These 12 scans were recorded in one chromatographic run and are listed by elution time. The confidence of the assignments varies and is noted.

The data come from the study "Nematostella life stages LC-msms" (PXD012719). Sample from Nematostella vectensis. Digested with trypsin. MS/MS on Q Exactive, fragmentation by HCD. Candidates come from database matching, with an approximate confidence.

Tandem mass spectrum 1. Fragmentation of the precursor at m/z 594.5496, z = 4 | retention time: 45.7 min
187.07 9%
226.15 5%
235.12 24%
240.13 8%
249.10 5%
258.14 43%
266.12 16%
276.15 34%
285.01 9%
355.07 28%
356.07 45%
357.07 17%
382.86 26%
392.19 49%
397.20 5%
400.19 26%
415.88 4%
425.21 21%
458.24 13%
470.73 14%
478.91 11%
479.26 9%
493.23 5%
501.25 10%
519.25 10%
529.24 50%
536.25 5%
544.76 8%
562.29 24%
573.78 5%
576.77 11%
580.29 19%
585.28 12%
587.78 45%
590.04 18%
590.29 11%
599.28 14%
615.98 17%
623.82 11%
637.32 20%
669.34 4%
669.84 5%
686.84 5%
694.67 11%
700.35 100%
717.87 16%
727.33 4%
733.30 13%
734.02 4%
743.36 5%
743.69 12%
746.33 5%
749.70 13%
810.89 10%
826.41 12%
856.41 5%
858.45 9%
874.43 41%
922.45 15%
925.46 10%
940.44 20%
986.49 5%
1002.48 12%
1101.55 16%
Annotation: no assignments
Interpretation: no confident match
Precursor neutral mass: 2374.169 Da

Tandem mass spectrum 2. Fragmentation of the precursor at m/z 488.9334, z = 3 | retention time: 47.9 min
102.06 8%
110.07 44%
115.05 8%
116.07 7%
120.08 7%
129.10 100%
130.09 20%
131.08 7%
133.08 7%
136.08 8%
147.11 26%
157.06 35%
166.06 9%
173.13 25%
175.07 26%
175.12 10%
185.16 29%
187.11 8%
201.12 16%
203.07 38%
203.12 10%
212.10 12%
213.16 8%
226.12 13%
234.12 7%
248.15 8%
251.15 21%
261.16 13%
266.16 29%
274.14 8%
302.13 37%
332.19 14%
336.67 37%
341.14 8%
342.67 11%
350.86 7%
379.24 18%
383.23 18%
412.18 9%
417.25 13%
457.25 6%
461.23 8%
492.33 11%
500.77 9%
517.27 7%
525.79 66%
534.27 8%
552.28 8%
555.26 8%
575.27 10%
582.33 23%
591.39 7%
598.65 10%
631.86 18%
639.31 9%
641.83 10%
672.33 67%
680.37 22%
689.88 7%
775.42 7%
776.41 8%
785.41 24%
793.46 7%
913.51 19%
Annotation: no assignments
Interpretation: no confident match
Precursor neutral mass: 1463.778 Da

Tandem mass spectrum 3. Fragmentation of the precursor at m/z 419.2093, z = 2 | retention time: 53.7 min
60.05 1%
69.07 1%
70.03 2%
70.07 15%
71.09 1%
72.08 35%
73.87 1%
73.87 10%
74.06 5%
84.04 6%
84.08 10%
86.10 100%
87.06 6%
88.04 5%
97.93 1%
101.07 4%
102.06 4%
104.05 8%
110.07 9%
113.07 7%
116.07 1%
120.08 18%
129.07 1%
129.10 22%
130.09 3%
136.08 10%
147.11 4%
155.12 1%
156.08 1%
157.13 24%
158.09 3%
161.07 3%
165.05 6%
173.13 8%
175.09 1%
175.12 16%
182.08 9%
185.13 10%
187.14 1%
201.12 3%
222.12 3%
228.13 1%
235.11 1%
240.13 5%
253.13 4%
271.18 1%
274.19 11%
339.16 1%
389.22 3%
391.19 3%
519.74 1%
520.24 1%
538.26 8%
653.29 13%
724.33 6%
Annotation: 86.10 = immonium L/I, 157.13 = a2, 120.08 = immonium F, 175.12 = y1, 653.29 = y5, 185.13 = b2, 538.26 = y4, 724.33 = y6, 74.06 = immonium T, 88.04 = immonium D, 391.19 = y3, 158.09 = y1-NH3
Interpretation: LADFTDR (85%)
Monoisotopic mass: 836.4028 Da; Cleavages seen: 5 of 6; Precursor neutral mass: 836.404 Da; Order not shown by the fragments: T5-D6

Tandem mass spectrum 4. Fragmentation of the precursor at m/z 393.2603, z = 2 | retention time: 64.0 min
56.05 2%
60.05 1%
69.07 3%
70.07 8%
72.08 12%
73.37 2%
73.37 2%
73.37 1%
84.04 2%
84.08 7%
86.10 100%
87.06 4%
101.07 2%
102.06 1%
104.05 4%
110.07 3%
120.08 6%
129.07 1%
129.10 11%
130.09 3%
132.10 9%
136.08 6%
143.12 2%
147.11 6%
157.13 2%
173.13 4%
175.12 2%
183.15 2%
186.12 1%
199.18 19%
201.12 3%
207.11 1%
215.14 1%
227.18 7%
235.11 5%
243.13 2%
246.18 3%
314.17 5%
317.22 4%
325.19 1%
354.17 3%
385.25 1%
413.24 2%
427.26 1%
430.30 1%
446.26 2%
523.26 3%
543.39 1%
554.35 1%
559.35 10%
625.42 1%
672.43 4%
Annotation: 86.10 = immonium L/I, 199.18 = a2, 72.08 = immonium V, 129.10 = y1-H2O, 559.35 = y5, 227.18 = b2, 84.08 = immonium K-NH3, 147.11 = y1, 314.17 = internal-LEA, 317.22 = y3, 672.43 = y6, 130.09 = y1-NH3, 246.18 = y2, 446.26 = y4, 243.13 = internal-LE, 413.24 = internal-LEAV, 84.04 = immonium E-H2O, 102.06 = immonium E, 427.26 = internal-LLEA, 215.14 = internal-LE-CO
Interpretation: ILLEAVK (95%)
Monoisotopic mass: 784.5058 Da; Cleavages seen: 6 of 6; Precursor neutral mass: 784.506 Da; Order not shown by the fragments: none

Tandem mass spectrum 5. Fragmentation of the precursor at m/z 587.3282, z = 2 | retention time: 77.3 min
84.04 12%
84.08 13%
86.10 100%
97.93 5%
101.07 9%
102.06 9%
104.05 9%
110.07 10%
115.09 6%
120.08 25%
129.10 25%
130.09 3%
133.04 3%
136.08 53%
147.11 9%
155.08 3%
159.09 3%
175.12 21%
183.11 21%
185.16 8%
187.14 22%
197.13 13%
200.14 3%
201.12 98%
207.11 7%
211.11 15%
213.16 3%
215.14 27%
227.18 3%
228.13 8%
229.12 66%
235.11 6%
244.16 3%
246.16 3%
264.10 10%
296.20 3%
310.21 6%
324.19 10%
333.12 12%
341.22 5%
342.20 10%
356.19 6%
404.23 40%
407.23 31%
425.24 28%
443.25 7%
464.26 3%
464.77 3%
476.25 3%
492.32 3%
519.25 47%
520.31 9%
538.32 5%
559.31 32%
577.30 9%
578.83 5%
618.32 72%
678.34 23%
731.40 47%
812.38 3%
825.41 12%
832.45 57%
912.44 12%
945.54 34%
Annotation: no assignments
Interpretation: no confident match
Precursor neutral mass: 1172.642 Da

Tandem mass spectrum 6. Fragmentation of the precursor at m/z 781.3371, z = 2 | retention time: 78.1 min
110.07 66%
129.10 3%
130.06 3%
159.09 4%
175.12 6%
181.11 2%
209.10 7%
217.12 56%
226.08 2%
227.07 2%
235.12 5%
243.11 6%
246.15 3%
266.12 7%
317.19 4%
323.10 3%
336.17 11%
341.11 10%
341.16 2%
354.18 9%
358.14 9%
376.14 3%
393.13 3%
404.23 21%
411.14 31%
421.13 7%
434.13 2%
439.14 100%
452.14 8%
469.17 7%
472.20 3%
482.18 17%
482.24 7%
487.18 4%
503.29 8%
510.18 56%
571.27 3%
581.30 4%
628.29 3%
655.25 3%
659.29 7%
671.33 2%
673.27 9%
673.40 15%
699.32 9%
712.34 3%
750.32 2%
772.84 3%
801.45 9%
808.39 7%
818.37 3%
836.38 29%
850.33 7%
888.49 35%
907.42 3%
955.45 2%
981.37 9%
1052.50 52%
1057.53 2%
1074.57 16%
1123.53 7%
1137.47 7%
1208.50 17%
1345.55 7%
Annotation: no assignments
Interpretation: unknown
Precursor neutral mass: 1560.660 Da

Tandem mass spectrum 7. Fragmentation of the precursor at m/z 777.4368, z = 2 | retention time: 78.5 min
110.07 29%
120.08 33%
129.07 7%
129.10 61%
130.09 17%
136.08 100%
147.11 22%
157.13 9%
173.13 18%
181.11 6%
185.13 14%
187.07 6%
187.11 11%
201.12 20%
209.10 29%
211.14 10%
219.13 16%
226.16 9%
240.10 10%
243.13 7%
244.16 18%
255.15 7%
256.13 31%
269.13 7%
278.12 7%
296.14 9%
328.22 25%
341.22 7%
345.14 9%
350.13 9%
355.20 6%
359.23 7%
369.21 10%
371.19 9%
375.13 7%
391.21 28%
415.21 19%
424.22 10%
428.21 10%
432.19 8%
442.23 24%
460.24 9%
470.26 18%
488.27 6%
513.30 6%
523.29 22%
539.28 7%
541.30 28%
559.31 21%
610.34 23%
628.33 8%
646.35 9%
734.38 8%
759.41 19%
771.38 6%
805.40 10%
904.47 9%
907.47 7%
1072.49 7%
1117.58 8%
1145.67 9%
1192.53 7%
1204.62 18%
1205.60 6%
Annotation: 129.10 = y1-H2O, 209.10 = b2, 110.07 = immonium H, 391.21 = b4-H2O, 147.11 = y1, 244.16 = y2, 130.09 = y1-NH3, 369.21 = internal-ASLP, 226.16 = y2-H2O, 1145.67 = y11, 296.14 = b3, 734.38 = b7, 278.12 = b3-H2O, 181.11 = a2, 513.30 = y5
Interpretation: HASLPDIPIPPATPK (95%)
Monoisotopic mass: 1552.8613 Da; Cleavages seen: 7 of 14; Precursor neutral mass: 1552.859 Da; Order not shown by the fragments: H1-A2, P5-I7, P8-P10, P11-T13

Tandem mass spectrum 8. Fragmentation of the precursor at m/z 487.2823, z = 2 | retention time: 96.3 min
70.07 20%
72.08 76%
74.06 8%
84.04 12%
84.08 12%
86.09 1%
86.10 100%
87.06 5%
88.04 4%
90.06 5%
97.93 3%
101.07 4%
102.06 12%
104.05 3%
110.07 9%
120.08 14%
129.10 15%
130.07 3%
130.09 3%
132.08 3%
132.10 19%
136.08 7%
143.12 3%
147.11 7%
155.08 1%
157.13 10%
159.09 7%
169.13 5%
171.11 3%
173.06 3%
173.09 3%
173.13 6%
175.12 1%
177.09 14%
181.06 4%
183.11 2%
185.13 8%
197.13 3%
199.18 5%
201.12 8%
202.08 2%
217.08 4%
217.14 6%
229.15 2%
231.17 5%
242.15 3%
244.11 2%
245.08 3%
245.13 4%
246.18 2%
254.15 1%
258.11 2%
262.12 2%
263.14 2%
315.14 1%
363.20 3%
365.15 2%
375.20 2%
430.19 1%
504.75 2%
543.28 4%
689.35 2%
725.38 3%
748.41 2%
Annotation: no assignments
Interpretation: unassigned
Precursor neutral mass: 972.550 Da

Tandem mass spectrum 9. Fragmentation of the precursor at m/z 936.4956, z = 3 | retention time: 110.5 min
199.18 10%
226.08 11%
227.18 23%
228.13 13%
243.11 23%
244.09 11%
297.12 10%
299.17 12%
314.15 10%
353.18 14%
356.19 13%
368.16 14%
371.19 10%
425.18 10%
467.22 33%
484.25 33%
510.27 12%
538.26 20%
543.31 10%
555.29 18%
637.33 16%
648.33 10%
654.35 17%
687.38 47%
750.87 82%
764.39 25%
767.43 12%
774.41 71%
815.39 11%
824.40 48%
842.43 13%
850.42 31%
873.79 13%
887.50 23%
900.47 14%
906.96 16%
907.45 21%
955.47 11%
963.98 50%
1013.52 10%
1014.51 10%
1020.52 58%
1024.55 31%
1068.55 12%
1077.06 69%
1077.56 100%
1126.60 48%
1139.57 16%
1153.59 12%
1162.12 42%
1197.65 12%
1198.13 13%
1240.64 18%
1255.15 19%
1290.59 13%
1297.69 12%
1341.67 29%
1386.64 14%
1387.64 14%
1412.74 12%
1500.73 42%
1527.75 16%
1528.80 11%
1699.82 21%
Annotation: no assignments
Interpretation: no reliable match
Precursor neutral mass: 2806.465 Da

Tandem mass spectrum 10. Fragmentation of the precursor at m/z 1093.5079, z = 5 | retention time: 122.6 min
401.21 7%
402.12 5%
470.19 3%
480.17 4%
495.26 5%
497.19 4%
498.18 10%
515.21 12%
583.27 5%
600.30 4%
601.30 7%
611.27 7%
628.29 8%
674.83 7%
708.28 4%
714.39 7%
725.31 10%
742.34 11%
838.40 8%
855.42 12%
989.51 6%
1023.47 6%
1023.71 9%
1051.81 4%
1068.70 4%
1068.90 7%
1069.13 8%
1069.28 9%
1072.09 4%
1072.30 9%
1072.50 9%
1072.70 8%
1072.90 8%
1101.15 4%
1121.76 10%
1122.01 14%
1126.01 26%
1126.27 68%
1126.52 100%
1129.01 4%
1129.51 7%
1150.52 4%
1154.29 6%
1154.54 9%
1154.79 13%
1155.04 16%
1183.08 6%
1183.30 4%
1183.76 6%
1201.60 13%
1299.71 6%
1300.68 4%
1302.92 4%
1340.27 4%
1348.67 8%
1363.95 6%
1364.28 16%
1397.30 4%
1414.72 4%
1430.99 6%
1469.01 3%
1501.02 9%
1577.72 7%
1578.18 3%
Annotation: no assignments
Interpretation: no peptide assigned
Precursor neutral mass: 5462.503 Da

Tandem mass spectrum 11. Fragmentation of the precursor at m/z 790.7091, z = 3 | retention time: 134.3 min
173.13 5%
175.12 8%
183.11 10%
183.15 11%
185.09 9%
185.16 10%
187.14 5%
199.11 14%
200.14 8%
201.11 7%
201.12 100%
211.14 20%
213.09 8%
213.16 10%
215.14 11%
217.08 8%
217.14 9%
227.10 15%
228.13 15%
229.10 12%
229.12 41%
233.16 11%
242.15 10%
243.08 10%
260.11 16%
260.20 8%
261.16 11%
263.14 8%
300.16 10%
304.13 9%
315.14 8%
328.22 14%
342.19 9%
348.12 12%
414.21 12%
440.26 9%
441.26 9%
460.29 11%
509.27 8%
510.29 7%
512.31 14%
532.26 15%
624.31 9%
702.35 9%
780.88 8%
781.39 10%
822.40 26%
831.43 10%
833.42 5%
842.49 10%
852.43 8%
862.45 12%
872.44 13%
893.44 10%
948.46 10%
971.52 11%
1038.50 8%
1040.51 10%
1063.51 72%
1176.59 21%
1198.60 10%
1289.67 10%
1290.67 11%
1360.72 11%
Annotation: 201.12 = a2, 1063.51 = y9, 229.12 = b2, 1176.59 = y10, 532.26 = y9++, 348.12 = internal-MDT, 460.29 = y4, 1360.72 = y12, 1290.67 = y11 iso1, 1289.67 = y11, 948.46 = y17++, 304.13 = internal-TMA
Interpretation: DLMDTMATMAILPEDFDGKQK (90%)
Monoisotopic mass: 2369.0953 Da; Cleavages seen: 7 of 20; Precursor neutral mass: 2369.105 Da; Order not shown by the fragments: D1-L2, M3-D4, T5-M9, P13-D17, G18-K21

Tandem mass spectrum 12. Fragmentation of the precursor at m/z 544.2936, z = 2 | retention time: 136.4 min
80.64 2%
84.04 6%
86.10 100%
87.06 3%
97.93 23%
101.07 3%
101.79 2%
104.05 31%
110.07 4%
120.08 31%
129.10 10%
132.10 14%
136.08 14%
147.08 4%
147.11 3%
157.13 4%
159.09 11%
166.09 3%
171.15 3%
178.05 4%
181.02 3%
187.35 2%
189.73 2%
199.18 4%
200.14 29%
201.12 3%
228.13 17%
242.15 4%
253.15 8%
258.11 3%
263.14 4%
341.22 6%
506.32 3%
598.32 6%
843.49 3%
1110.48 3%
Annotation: no assignments
Interpretation: no peptide assigned
Precursor neutral mass: 1086.573 Da